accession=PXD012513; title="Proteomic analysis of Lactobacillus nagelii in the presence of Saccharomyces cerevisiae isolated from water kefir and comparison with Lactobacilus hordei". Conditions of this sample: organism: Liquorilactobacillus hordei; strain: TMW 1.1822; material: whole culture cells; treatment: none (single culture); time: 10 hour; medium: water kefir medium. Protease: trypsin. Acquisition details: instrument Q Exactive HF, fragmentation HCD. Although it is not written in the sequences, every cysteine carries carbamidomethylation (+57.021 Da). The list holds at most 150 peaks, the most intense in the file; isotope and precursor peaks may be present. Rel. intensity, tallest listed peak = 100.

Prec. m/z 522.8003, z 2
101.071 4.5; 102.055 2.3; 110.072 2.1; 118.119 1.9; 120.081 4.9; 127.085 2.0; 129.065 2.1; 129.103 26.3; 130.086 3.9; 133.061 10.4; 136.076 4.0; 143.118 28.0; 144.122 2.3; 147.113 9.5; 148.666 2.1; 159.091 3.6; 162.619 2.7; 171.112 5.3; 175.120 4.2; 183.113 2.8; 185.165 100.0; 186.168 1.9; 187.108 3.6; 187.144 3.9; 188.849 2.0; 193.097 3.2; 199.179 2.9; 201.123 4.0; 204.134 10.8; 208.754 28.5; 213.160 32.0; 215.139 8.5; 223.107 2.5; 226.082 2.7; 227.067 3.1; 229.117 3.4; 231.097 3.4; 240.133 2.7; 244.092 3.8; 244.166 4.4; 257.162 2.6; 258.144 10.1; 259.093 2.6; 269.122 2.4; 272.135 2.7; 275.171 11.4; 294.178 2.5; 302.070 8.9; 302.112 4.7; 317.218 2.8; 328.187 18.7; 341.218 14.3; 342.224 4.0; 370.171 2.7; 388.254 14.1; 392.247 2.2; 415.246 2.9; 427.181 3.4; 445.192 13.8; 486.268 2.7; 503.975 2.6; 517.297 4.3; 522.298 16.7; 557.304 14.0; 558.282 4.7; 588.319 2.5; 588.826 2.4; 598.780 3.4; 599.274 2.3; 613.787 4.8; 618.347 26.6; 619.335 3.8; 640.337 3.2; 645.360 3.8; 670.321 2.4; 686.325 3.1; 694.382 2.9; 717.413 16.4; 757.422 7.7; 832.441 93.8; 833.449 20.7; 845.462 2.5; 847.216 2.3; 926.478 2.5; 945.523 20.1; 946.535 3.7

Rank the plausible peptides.
VLDVTEIQK (very high, 99%)

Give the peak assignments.
185.165 a2+
832.441 y7+
213.160 b2+
618.347 y5+
129.103 y1-H2O+
833.449 y7+ iso1
945.523 y8+
328.187 b3+
717.413 y6+
388.254 y3+
445.192 int DVTE
275.171 y2+
258.144 y2-NH3+
147.113 y1+
101.071 immonium Q
517.297 y4+
201.123 int VT
130.086 y1-NH3+
231.097 int TE
229.117 int LD
183.113 int VT-H2O
257.162 y2-H2O+
102.055 immonium E
186.168 a2+ iso1

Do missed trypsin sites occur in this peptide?
No, none.

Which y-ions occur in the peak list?
y1, y2, y3, y4, y5, y6, y7 and y8.

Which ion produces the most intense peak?
m/z 185.165 corresponds to a2+, i.e. the first 2 residues (VL), charge 1+, minus CO.

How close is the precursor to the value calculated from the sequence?
Referenced to the computed m/z of 522.8004, the error is -0.2 ppm.